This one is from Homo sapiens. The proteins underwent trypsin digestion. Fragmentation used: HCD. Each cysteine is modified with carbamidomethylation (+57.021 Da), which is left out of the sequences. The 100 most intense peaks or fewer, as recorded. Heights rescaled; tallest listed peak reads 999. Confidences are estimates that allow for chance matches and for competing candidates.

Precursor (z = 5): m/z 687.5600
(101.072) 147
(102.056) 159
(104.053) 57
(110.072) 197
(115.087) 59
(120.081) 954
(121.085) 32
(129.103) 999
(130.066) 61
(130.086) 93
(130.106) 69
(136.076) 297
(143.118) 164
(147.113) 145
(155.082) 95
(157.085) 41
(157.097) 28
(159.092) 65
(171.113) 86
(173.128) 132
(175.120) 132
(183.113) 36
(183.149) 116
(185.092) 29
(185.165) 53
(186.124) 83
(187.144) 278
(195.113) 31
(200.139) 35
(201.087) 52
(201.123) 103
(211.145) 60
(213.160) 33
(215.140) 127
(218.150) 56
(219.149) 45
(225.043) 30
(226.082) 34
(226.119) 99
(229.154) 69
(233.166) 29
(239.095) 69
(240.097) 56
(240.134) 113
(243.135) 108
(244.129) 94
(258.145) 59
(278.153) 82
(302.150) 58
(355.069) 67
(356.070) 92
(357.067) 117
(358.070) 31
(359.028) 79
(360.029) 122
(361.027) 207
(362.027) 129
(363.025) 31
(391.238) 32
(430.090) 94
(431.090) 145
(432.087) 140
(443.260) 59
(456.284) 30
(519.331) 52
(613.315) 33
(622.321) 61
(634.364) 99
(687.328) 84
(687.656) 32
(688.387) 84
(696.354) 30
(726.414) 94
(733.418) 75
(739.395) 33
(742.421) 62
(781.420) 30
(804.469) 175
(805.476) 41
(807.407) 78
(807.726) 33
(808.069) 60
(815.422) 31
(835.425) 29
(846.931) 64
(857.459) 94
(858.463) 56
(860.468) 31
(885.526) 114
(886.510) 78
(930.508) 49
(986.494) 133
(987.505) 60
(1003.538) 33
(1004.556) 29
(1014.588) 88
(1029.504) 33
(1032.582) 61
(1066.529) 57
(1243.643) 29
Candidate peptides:
1. EDLRVLMEKEFPGFLEN(deam)QKDPLAVDKIMK [uncertain, 55%]
2. EDLRVLMEKEFPGFLENQ(deam)KDPLAVDKIMK [uncertain, 40%]
Same sequence; the site is what is uncertain.
Neutral mass: 3432.764 Da
Fragment matches (first sequence): 147.11 = y1; 278.15 = y2; 391.24 = y3; 519.33 = y4; 634.36 = y5; 733.42 = y6; 804.47 = y7; 1014.59 = y9; 815.42 = y14 2+; 726.41 = b6; 857.46 = b7; 986.49 = b8; 1243.64 = b10; 622.32 = b10 2+; 807.41 = b20 3+; 129.10 = y1-H2O; 130.09 = y1-NH3; 613.32 = b10-H2O 2+; 102.06 = a1; 302.15 = internal FPG; 456.28 = internal VDKI; 101.07 = imm Q; 104.05 = imm M; 120.08 = imm F; 121.09 = imm F iso1; 130.11 = y1-H2O iso1; 805.48 = y7 iso1; 858.46 = b7 iso1; 987.51 = b8 iso1